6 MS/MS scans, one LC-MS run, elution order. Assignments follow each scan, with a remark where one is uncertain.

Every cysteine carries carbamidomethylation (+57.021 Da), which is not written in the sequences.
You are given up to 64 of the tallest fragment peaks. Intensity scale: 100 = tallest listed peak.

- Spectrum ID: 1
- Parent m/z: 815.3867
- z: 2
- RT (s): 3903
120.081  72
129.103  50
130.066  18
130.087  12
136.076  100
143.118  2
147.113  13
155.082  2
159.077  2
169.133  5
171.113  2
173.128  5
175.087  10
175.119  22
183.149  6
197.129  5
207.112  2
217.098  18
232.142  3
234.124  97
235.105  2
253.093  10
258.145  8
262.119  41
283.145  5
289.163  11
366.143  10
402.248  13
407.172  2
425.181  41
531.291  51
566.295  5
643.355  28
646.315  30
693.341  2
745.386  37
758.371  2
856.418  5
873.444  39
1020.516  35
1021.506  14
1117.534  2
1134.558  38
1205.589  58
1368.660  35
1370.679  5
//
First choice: none found
Observed mass: 1628.759 Da

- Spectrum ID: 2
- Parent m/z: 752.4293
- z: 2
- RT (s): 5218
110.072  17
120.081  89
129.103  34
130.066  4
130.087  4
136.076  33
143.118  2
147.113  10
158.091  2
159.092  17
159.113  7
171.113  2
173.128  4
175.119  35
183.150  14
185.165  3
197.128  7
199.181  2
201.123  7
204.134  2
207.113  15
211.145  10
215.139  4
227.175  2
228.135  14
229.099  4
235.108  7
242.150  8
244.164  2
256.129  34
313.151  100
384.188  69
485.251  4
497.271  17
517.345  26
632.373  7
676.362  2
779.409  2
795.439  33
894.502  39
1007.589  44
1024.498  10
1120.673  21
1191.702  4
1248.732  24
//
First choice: (fo)-GAVGALLVYDITKR, probable
Observed mass: 1502.844 Da
Residues whose order the peaks leave open: G1-V3, I11-K13
What each peak is: 313.151 b4, 384.188 b5, 1007.589 y8, 894.502 y7, 175.119 y1, 256.129 b3, 136.076 imm Y, 795.439 y6, 517.345 y4, 1248.732 y11, 1120.673 y9, 497.271 b6, 228.135 a3, 242.150 int(GAL), 197.128 int(IT-H2O), 632.373 y5, 1191.702 y10, 215.139 int(IT), 227.175 int(LL), 143.118 int(AV-CO), 171.113 int(AV), 199.181 int(LL-CO), 158.091 y1-NH3

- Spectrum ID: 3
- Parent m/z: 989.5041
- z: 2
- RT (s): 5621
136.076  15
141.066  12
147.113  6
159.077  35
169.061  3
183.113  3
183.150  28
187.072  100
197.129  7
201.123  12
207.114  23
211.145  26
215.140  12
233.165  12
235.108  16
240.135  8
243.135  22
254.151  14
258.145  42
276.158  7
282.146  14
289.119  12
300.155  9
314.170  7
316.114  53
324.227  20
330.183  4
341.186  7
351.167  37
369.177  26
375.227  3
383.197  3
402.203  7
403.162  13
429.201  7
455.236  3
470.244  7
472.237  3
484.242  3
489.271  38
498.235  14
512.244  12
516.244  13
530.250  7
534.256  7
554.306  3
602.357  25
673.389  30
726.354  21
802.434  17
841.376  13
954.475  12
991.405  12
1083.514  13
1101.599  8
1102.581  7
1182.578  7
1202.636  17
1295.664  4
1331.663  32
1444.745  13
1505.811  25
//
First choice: EGLSFIETS(fo)ALEALNVEK, probable
Observed mass: 1976.994 Da
Residues whose order the peaks leave open: E1-G2, S4-F5, S9-L11
What each peak is: 187.072 b2, 258.145 y2-H2O, 489.271 y4, 159.077 a2, 1331.663 y12, 673.389 y6, 369.177 b4-H2O, 602.357 y5, 207.114 int(SF-CO), 243.135 int(IE), 802.434 y7, 1202.636 y11, 235.108 int(SF), 282.146 b3-H2O, 1444.745 y13, 516.244 b5-H2O, 215.140 int(IE-CO), 201.123 int(LS), 300.155 b3, 1101.599 y10, 276.158 y2, 534.256 b5, 429.201 int(S(fo)ALE), 314.170 int(ALE), 147.113 y1, 183.113 int(LS-H2O), 472.237 y4-NH3, 375.227 y3, 169.061 b2-H2O

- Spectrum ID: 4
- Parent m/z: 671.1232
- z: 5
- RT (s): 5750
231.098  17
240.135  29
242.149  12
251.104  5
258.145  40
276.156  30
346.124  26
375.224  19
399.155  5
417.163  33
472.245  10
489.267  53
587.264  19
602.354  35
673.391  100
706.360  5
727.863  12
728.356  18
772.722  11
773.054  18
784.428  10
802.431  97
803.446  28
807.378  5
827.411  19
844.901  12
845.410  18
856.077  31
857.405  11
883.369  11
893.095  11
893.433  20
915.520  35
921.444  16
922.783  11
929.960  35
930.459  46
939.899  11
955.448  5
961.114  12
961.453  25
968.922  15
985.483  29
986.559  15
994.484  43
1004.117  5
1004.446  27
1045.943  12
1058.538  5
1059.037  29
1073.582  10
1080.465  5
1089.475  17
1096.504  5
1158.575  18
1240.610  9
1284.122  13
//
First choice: AVATEDAQSYAEKEGLSFIETSALEALNVEK plus a potassium ion in place of a proton (+37.956 Da), site not determined, probable
Observed mass: 3350.580 Da
What each peak is: 673.391 y6, 802.431 y7, 489.267 y4, 930.459 y17(2+) iso1, 994.484 y18(2+), 258.145 y2-H2O, 929.960 y17(2+), 915.520 y8, 602.354 y5, 417.163 int(ATED), 856.077 y23(3+), 276.156 y2, 985.483 y18-H2O(2+), 346.124 int(TED), 375.224 y3, 587.264 b6, 845.410 y15(2+) iso1, 773.054 y21(3+) iso1, 1158.575 y21(2+), 1089.475 b20(2+), 231.098 int(TE), 921.444 y17-NH3(2+), 986.559 y9, 242.149 b3, 727.863 y13(2+), 844.901 y15(2+), 772.722 y21(3+), 784.428 y7-H2O, 1073.582 y10, 472.245 b5, 1058.538 y19(2+), 1080.465 b20-H2O(2+), 251.104 int(SY)

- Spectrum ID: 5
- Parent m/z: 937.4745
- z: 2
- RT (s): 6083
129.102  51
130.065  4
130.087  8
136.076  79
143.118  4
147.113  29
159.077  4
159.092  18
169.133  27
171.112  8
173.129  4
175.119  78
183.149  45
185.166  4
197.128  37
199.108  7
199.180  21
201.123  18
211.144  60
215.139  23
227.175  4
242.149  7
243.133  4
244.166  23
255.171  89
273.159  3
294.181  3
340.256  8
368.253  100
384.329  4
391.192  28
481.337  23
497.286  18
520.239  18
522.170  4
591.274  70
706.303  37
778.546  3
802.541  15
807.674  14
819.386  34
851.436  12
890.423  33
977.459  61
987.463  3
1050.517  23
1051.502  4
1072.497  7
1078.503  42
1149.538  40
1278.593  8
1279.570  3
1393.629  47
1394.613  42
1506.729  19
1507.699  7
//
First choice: (fo)-ILLLDEATSALDAESER, probable
Observed mass: 1872.934 Da
Residues whose order the peaks leave open: I1-L2, S15-E16
What each peak is: 368.253 b3, 255.171 b2, 175.119 y1, 591.274 y5, 977.459 y9, 1393.629 y13, 1078.503 y10, 1149.538 y11, 706.303 y6, 819.386 y7, 890.423 y8, 391.192 y3, 481.337 b4, 520.239 y4, 1278.593 y12, 340.256 a3, 159.077 int(SA), 227.175 a2

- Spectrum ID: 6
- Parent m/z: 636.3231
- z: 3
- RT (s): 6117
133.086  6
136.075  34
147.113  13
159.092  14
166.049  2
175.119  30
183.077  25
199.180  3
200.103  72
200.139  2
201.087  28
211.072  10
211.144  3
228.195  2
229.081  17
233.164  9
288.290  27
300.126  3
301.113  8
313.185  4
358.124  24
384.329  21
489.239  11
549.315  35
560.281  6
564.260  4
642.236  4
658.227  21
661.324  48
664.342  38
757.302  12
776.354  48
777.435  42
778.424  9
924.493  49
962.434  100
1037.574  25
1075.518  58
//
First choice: (ac)-DAEGQDVLLFIDNIFR, favoured
Observed mass: 1905.947 Da
What each peak is: 924.493 y7, 777.435 y6, 664.342 y5, 549.315 y4, 175.119 y1, 201.087 a2, 1037.574 y8, 358.124 b3, 658.227 b6, 229.081 b2, 757.302 b7, 211.072 b2-H2O, 301.113 int(GQD)

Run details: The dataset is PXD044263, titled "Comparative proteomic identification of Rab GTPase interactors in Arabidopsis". The sample originates from Arabidopsis thaliana. Liquid-grown seedling roots treated with NAA; DTSSP crosslinking, microsome solubilisation in CHAPS, anti-GFP magnetic bead co-IP; short SDS-PAGE, in-gel trypsin digestion; C18 nanoLC 60 min gradient, Q Exactive HF, top-12 HCD. Recorded for this sample: strain: Col-0; material: roots; treatment: naphthyl acetic acid; dose: 5 µM; time: 3 days after treatment (17 days growth); medium: 0.3x Murashige and Skoog, 1% sucrose, liquid; extract: anti-GFP co-immunoprecipitation of crosslinked microsomes. The proteins underwent trypsin digestion.